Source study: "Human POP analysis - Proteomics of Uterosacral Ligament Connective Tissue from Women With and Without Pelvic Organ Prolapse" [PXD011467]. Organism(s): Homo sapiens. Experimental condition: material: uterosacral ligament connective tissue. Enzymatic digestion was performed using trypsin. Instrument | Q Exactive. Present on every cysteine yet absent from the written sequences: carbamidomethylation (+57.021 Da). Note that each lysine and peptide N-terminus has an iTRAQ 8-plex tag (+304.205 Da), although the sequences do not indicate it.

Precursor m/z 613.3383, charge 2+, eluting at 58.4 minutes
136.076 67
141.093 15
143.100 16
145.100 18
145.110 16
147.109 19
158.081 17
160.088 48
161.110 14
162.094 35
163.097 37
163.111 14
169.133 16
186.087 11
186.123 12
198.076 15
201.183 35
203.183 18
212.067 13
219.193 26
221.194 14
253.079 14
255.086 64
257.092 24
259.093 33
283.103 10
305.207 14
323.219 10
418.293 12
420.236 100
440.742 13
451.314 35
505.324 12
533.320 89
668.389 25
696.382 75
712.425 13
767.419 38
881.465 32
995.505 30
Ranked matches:
#1 DLYANNVL: fairly high, 95%
Mods: only the fixed ones
Formula: C48[13C]7H88N13[15N]O17
Calculated mass: 1224.6657 Da
Neutral mass: 1224.662 Da
Termini: one end was not made by the enzyme
Explained peaks:
136.076 Imm-Y
186.087 int. AN
420.236 b1
505.324 a2
533.320 b2
668.389 a3
696.382 b3
767.419 b4
881.465 b5
995.505 b6